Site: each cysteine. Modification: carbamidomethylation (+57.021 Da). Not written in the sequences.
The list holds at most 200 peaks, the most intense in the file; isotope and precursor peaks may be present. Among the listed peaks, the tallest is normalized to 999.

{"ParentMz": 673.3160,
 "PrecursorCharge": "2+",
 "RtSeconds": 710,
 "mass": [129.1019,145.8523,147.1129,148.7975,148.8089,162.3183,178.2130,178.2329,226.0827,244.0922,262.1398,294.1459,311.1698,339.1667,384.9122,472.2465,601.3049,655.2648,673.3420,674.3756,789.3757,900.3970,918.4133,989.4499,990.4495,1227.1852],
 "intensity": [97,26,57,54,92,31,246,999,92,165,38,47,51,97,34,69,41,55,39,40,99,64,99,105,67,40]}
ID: ENLAESTEHTSK [0.99]
Modified residues: none; Chemical formula: C54H88N16O24; Bond coverage: 7 of 11; Measured neutral mass: 1344.617 Da; Residues the ladder does not order: E1-N2, S6-T7, H9-S11
Assignments: b2 (244.0922); y9 (989.4499); y7 (789.3757); y8 (918.4133); b3-18 (339.1667); y1-18 (129.1019); b2-18 (226.0827); y4 (472.2465); y9 iso1 (990.4495); y8-18 (900.3970); y1 (147.1129); y5 (601.3049)

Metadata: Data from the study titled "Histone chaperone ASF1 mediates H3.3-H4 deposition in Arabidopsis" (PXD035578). The sample was sourced from Arabidopsis thaliana. Recorded for this sample: strain: Col-0; method: IP-MS, 140 min gradient, Orbitrap. Digestion: trypsin. Fragmentation used: HCD.